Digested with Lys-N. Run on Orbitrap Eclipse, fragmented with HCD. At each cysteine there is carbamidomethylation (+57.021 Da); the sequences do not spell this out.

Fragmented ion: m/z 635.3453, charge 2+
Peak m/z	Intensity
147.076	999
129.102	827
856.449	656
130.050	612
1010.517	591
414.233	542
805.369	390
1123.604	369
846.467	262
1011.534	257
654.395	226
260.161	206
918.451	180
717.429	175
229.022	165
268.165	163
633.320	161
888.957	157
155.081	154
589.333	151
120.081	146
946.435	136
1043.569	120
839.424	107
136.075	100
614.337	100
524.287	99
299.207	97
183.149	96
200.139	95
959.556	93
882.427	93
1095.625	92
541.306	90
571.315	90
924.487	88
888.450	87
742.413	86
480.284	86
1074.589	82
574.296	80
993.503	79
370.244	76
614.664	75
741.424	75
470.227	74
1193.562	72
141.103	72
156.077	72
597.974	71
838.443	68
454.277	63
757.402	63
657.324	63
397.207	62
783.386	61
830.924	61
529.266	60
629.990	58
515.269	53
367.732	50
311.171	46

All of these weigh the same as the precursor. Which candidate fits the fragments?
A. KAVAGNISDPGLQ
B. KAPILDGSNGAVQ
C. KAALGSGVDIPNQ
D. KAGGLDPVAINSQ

Choose A, KAVAGNISDPGLQ. Count of matched b and y ions: 13 for A, 3 for B, 3 for C and 3 for D.

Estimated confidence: 99%
Assignments: {"y1": 147.076, "y2": 260.161, "y4": 414.233, "y5": 529.266, "b2": 200.139, "b3": 299.207, "b4": 370.244, "b6": 541.306, "b7": 654.395, "b8": 741.424, "b9": 856.449, "b11": 1010.517, "b12": 1123.604, "y1-17": 130.050, "y4-17": 397.207, "y9-18": 882.427, "b6-17": 524.287, "b9-18": 838.443, "b9-17": 839.424, "b11-17": 993.503, "internal PG": 155.081, "internal PGL": 268.165}